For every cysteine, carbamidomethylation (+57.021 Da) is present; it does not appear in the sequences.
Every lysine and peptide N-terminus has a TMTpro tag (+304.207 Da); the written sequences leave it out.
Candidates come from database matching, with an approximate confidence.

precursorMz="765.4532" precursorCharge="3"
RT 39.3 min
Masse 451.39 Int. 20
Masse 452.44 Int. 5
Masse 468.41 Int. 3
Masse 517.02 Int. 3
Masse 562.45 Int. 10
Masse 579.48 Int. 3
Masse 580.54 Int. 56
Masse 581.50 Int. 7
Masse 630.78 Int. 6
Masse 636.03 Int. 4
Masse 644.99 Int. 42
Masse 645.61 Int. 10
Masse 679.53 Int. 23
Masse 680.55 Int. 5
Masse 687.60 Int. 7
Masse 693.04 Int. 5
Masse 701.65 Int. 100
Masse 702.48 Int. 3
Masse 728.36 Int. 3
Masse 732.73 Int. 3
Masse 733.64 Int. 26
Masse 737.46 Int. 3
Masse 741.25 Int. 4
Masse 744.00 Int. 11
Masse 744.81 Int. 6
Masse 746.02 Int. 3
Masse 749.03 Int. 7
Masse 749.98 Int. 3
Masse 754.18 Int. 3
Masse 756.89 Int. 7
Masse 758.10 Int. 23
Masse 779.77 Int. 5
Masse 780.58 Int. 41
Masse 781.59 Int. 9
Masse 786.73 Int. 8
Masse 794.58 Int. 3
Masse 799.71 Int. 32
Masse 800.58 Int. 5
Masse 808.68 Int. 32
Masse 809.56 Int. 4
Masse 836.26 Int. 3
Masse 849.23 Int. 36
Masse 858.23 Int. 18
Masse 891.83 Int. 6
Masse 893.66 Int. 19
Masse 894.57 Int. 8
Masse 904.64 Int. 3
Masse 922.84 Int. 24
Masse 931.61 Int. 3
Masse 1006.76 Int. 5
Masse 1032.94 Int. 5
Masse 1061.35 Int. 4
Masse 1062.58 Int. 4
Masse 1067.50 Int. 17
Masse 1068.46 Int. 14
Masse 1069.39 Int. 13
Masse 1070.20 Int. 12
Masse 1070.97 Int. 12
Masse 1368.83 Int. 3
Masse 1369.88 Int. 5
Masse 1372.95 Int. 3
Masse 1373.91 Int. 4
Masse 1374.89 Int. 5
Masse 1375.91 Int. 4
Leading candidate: RSQVEQQQLITVEK
How sure: secure, 99%
PTMs: only the fixed ones; Calculated mass: 2293.3251 Da; Mass error: +5.5 ppm; Bonds covered: 8 of 13; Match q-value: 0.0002; Protein: ATPase family AAA domain-containing protein 2 (ATAD2, Q6PL18); Protein positions: 1301-1314; Taxon: Homo sapiens; Neutral mass: 2293.338 Da; Order not fixed by the main ion series: R1-E5
Fragment assignments: 451.39 is y1 | 580.54 is y2 | 679.53 is y3 | 780.58 is y4 | 893.66 is y5 | 1006.76 is y6 | 904.64 is b5 | 517.02 is b6++ | 644.99 is b8++ | 701.65 is b9++ | 758.10 is b10++ | 808.68 is b11++ | 858.23 is b12++ | 922.84 is b13++ | 562.45 is y2-H2O | 799.71 is b11-H2O++ | 849.23 is b12-H2O++ | 452.44 is y1 isotope | 581.50 is y2 isotope | 680.55 is y3 isotope | 781.59 is y4 isotope | 894.57 is y5 isotope

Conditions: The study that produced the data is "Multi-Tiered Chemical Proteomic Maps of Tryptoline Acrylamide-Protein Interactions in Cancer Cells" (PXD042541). Sample origin: Homo sapiens. Digestion: trypsin. The fragments were produced by CID. The fragment scans are low resolution (about ±0.5 m/z).